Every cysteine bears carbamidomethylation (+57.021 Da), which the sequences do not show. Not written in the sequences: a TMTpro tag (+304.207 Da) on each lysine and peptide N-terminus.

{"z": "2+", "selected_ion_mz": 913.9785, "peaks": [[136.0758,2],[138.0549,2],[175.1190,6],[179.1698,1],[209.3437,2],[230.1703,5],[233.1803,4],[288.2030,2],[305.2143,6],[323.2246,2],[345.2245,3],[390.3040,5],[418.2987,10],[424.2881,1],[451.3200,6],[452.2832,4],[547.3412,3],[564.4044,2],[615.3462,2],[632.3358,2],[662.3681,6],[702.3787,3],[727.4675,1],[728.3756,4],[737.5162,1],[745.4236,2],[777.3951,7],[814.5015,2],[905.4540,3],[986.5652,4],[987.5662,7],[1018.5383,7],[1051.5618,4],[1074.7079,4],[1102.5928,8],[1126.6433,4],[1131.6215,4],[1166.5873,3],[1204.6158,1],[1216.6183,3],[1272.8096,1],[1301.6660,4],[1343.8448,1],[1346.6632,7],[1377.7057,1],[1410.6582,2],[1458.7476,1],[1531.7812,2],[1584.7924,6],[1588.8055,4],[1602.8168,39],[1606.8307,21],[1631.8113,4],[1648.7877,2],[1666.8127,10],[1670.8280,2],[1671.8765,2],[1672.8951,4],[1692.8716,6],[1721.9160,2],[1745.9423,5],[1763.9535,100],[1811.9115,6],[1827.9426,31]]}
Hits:
#1 IEDDQILSSSM(+15.99)LR	90%
Modified residues: oxidation on M11
Calculated mass: 1825.9416 Da
Precursor error: +0.5 ppm
Source protein: Adipocyte enhancer-binding protein 1 (AEBP1, A0A9F2PL21)
Residues: 445-457
Measured neutral mass: 1825.942 Da
Order taken from the database: S8-M11
Matched peaks: b1 (418.2987); b6 (1018.5383); b4 (777.3951); cleaved tag (305.2143); y1 (175.1190); b3 (662.3681); a1 (390.3040); b7 (1131.6215); y9-CH4SO (986.5652); y11-CH4SO (1216.6183); b5 (905.4540); b2 (547.3412); y7-CH4SO (745.4236); y6-CH4SO (632.3358); y2 (288.2030)

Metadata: Sample: Python bivittatus. Experimental condition: material: heart ventricle tissue; mixed: pooled feeding timepoints (TMT multiplex). Proteolysis was carried out with trypsin. Note that the instrument was Q Exactive HF-X. Multiply charged fragments may be listed at their singly charged m/z, since the data were charge-deconvoluted.